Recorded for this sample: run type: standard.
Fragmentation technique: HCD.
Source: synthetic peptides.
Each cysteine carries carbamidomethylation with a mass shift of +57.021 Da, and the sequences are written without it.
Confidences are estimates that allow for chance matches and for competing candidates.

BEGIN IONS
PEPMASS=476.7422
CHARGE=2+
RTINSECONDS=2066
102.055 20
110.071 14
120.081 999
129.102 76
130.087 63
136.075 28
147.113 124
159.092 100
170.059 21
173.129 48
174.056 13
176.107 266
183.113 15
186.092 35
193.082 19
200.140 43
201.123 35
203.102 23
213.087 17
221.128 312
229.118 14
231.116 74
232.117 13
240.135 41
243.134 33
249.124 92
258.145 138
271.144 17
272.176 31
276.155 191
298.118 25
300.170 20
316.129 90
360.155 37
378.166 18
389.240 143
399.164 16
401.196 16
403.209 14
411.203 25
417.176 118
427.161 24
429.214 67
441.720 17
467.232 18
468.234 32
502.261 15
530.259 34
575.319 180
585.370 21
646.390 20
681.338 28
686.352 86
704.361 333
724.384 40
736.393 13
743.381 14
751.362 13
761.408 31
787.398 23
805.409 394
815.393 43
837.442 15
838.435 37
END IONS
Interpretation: FTEWIEK
Assignment confidence: 0.99
Elemental formula: C46H65N9O13
Theoretical neutral mass: 951.4702 Da
Explained intensity: 78%
Backbone bonds with an ion: 6 of 6
Order taken from the database: none
Explained peaks: E immonium at 102.06 | F immonium at 120.08 | y1-H2O at 129.10 | y1-NH3 at 130.09 | y1 at 147.11 | W immonium at 159.09 | a2 at 221.13 | int. IE at 243.13 | b2 at 249.12 | y2-H2O at 258.15 | int. WI-CO at 272.18 | y2 at 276.16 | int. EW-H2O at 298.12 | int. WI at 300.17 | int. EW at 316.13 | b3-H2O at 360.16 | b3 at 378.17 | y3 at 389.24 | int. TEW-H2O at 399.16 | y6 2+ at 403.21 | int. EWI-H2O at 411.20 | int. TEW at 417.18 | int. EWI at 429.21 | p-NH3 2+ at 468.23 | int. TEWI at 530.26 | y4 at 575.32 | y5-H2O at 686.35 | y5 at 704.36 | y6-H2O at 787.40 | y6 at 805.41